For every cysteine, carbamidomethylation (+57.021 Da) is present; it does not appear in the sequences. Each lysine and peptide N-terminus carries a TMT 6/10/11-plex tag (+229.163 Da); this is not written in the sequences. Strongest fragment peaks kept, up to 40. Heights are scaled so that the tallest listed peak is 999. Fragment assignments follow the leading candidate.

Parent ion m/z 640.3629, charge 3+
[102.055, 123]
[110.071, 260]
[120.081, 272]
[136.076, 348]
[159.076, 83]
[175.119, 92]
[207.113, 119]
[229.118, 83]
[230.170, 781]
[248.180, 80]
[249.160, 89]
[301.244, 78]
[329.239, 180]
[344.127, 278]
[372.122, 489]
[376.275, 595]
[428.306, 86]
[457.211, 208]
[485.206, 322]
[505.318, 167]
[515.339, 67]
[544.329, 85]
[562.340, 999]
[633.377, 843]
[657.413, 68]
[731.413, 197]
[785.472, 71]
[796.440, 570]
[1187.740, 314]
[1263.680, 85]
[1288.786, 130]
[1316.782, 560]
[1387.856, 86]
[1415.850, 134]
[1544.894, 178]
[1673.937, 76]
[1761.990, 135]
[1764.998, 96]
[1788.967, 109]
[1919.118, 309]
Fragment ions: 102.055 = Imm-E, 229.118 = y2-NH3, 230.170 = tag ion, 301.244 = a1, 329.239 = b1, 428.306 = b2, 515.339 = b3, 731.413 = b5, 1187.740 = b7, 1288.786 = a8, 1316.782 = b8, 1387.856 = a9, 1415.850 = b9, 1544.894 = b10, 1673.937 = b11
Call: VVSSEVKEVEENI
Confidence: high
Other possibilities: nothing close
Chemical formula: C78[13C]8H145N17[15N]2O29; Precursor mass error: +0.2 ppm; Matched intensity: 31%; Backbone bonds with an ion: 9 of 12; Source protein: Keratin, type I cytoskeletal 20 (KRT20, P35900); Protein's organism: Homo sapiens; Neutral mass: 1918.067 Da

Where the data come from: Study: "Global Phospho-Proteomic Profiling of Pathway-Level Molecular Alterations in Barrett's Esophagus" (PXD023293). The sample was taken from Homo sapiens. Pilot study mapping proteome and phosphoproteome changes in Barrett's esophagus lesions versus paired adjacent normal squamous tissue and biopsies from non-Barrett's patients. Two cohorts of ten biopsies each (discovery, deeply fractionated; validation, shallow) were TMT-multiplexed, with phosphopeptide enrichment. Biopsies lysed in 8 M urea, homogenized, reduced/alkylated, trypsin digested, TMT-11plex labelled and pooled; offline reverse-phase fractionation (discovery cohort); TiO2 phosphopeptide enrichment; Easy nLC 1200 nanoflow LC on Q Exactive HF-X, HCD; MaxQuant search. Experimental condition: material: esophageal biopsy; multiplexed: Barrett's esophagus, paired adjacent normal and non-Barrett's control biopsies. Peptides were produced with trypsin as the protease. Measured on Q Exactive HF-X. Peaks come from MaxQuant's processed lists, in which most multiply charged fragments are given as 1+.